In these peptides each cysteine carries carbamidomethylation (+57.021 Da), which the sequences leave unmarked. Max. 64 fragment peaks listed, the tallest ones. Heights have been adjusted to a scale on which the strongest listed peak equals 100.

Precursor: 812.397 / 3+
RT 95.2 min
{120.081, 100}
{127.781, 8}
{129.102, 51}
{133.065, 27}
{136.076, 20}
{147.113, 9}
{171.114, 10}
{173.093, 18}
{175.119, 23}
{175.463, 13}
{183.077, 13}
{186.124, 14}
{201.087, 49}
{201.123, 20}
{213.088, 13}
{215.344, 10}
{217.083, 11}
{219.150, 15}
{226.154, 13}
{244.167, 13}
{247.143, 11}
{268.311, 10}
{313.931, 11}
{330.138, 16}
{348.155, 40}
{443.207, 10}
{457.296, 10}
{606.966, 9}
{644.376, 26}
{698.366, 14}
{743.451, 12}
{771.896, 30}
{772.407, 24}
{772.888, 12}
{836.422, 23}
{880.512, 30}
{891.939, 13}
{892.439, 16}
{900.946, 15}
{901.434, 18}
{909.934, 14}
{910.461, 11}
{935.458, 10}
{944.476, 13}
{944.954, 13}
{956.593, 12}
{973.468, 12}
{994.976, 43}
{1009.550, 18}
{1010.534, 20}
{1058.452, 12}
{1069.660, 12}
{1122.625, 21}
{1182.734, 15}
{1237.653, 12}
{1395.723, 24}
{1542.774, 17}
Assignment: EAFVTSEEFGTDLEHVEVLQR
Probability: 0.99
Matched intensity: 61%; Bond coverage: 15 of 20; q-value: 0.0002; Residues whose order the peaks leave open: E1-A2, G10-T11, E17-Q20
Matched peaks:
{120.081, 100} immonium F
{127.781, 8} ?
{129.102, 51} ?
{133.065, 27} ?
{136.076, 20} ?
{147.113, 9} ?
{171.114, 10} ?
{173.093, 18} a2
{175.119, 23} y1
{175.463, 13} ?
{183.077, 13} b2-H2O
{186.124, 14} ?
{201.087, 49} b2
{201.123, 20} int(VT)
{213.088, 13} ?
{215.344, 10} ?
{217.083, 11} int(SE)
{219.150, 15} int(FV-CO)
{226.154, 13} ?
{244.167, 13} ?
{247.143, 11} int(FV)
{268.311, 10} ?
{313.931, 11} ?
{330.138, 16} b3-H2O
{348.155, 40} b3
{443.207, 10} ?
{457.296, 10} ?
{606.966, 9} ?
{644.376, 26} y5
{698.366, 14} y12++
{743.451, 12} y6
{771.896, 30} y13++
{772.407, 24} ?
{772.888, 12} ?
{836.422, 23} y14++
{880.512, 30} y7
{891.939, 13} y15-H2O++
{892.439, 16} y15-NH3++
{900.946, 15} y15++
{901.434, 18} ?
{909.934, 14} ?
{910.461, 11} ?
{935.458, 10} y16-H2O++
{944.476, 13} y16++
{944.954, 13} ?
{956.593, 12} ?
{973.468, 12} ?
{994.976, 43} y17++
{1009.550, 18} y8
{1010.534, 20} ?
{1058.452, 12} ?
{1069.660, 12} ?
{1122.625, 21} y9
{1182.734, 15} ?
{1237.653, 12} y10
{1395.723, 24} y12
{1542.774, 17} y13

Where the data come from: Proteolytic enzyme: trypsin. Recorded on Q Exactive HF.